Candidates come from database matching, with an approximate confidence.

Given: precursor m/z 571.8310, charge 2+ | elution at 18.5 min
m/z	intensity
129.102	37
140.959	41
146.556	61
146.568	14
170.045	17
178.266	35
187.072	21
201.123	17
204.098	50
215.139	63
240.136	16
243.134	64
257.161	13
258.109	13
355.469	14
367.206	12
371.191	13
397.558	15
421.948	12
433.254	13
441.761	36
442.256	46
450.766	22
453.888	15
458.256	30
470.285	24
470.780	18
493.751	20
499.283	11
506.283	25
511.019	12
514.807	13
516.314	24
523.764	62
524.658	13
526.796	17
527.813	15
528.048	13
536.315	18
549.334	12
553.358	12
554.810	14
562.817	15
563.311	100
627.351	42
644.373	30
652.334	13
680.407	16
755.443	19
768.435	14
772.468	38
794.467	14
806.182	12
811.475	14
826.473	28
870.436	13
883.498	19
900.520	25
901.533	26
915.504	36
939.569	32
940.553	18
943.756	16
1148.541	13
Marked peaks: 204.098 is y2 | 516.314 is y5 | 644.373 is y6 | 772.468 is y7 | 900.520 is y8 | 450.766 is y8^2+ | 243.134 is b2 | 371.191 is b3 | 499.283 is b4 | 627.351 is b5 | 755.443 is b6 | 826.473 is b7 | 939.569 is b8 | 470.285 is b8^2+ | 187.072 is y2-NH3 | 883.498 is y8-NH3 | 442.256 is y8-NH3^2+ | 506.283 is y9-H2O^2+ | 215.139 is a2 | 562.817 is precursor-H2O^2+ | 563.311 is precursor-NH3^2+ | 257.161 is internal-QK | 258.109 is internal-EQ
Proposed sequence: LEQKQKALNA
Reliability: 0.99
Close rivals: -
Calculated monoisotopic mass: 1141.6455 Da
Precursor mass error: +1.7 ppm
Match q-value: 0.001
Protein match: Coatomer subunit gamma-1 (COPG1, Q9Y678)
Protein's organism: Homo sapiens
Measured neutral mass: 1141.647 Da
Order not shown by the fragments: L1-E2, N9-A10

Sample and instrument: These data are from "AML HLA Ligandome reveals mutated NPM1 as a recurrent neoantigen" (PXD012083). Sample origin: Homo sapiens. Sample details: clinical group: acute myeloid leukemia; extract: HLA-bound peptides (immunoprecipitation). Protease treatment was omitted before the peptides were measured. For these spectra the fragmentation method was HCD.